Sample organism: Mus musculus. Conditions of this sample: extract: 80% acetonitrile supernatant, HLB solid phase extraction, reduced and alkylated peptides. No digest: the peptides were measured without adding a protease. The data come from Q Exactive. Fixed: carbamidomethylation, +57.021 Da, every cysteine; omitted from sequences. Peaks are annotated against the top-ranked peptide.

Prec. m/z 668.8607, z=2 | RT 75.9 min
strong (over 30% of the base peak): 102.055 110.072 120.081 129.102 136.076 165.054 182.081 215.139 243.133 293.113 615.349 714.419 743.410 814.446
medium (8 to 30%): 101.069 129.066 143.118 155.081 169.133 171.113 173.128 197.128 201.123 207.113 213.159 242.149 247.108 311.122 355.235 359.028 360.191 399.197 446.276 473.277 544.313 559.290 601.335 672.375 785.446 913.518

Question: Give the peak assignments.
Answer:
y1: 182.08
y2: 311.12
b2: 129.07
b6: 559.29
b7: 672.38
b8: 743.41
b9: 814.45
b10: 913.52
y2-H2O: 293.11
a2: 101.07
internal-AAV: 242.15
internal-LAAV: 355.24
internal-PVY: 360.19
internal-PVYL: 473.28
internal-PVYLA: 544.31
internal-PVYLAA: 615.35
imm E: 102.06
imm Y: 136.08

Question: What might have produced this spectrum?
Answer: {"AGAPVYLAAVLEY": "almost certain, 99%"}

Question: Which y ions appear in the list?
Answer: y1 and y2.

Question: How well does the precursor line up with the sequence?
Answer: Since the calculated m/z is 668.8610, the error works out to -0.5 ppm.

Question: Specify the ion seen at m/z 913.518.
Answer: The peak at m/z 913.518 is assigned to b10, which represents the first 10 residues (AGAPVYLAAV), charge 1+.

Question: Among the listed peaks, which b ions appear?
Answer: b2, b6, b7, b8, b9 and b10.